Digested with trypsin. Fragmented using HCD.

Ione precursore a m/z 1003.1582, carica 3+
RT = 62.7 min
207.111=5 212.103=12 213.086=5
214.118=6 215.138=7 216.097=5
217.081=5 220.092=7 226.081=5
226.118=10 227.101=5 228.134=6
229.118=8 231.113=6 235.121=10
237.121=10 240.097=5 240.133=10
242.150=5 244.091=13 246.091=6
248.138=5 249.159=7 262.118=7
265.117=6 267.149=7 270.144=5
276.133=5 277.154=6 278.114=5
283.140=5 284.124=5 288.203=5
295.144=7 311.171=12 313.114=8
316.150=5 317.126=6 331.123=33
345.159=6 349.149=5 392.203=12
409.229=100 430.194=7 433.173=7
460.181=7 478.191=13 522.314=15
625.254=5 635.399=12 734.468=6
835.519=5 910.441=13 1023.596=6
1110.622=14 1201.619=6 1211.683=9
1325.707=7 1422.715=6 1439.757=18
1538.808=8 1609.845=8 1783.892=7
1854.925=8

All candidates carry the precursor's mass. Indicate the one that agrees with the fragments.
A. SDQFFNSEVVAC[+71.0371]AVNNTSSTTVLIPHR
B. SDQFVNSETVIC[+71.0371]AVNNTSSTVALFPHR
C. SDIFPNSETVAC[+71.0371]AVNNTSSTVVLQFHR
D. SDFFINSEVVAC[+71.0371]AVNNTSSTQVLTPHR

Option A. Matched fragment ions of the b and y series: 17 for A, 3 for B, 1 for C and 1 for D.

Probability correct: 0.85
Explained peaks: 409.229 [y3], 331.123 [b3], 1439.757 [y13], 522.314 [y4], 1110.622 [y10], 244.091 [int DQ], 478.191 [b4], 392.203 [y3-17], 635.399 [y5], 1211.683 [y11], 313.114 [b3-18], 1609.845 [y15], 229.118 [int EV], 1854.925 [y17], 1538.808 [y14], 1325.707 [y12], 295.144 [int FF], 430.194 [int NSEV], 1783.892 [y16], 460.181 [b4-18], 267.149 [int FF-28], 262.118 [int FN], 345.159 [int VAC[+71.0371]], 734.468 [y6], 1023.596 [y9], 1422.715 [y13-17], 317.126 [int AC[+71.0371]A], 246.091 [int AC[+71.0371]], 214.118 [int VN], 217.081 [int SE], 276.133 [int QF], 316.150 [int SEV], 625.254 [b5], 216.097 [int NT], 248.138 [int QF-28], 835.519 [y7], 349.149 [int FNS]